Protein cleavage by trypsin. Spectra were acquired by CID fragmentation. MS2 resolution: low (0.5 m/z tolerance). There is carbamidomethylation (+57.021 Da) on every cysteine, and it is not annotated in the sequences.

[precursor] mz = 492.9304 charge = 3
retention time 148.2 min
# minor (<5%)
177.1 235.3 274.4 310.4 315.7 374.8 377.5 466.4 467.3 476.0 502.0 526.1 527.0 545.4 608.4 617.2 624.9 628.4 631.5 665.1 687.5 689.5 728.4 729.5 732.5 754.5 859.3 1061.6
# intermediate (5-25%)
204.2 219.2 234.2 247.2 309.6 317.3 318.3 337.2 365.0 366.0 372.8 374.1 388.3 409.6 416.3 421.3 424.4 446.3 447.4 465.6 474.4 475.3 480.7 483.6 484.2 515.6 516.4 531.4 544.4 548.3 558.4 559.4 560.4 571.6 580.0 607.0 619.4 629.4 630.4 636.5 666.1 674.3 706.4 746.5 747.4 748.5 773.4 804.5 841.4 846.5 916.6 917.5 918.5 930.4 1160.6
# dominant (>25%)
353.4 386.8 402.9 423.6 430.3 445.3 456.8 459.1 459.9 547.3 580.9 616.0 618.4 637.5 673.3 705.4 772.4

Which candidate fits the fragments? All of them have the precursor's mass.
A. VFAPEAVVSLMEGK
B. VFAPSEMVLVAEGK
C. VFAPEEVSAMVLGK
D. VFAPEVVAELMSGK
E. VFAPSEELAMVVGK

C
Matched fragment ions of the b and y series: 9 for A, 11 for B, 25 for C, 9 for D and 11 for E.

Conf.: 99%
Fragment matches: y2 at 204.2 | a2 at 219.2 | b2 at 247.2 | y3 at 317.3 | y7++ at 353.4 | b7++ at 386.8 | y8++ at 402.9 | y4 at 416.3 | b8-H2O++ at 421.3 | b8++ at 430.3 | b9-H2O++ at 456.8 | b9++ at 465.6 | y9++ at 467.3 | b10++ at 531.4 | b5 at 544.4 | b5 isotope at 545.4 | y5 at 547.3 | y5 isotope at 548.3 | y12-H2O++ at 607.0 | y12++ at 616.0 | y6 at 618.4 | y6 isotope at 619.4 | b12++ at 637.5 | b13++ at 666.1 | b6 at 673.3 | b6 isotope at 674.3 | y13++ at 689.5 | y7 at 705.4 | y7 isotope at 706.4 | b7 at 772.4 | b7 isotope at 773.4 | y8 at 804.5 | b8-H2O at 841.4 | y9-NH3 at 916.6 | b10 at 1061.6 | b11 at 1160.6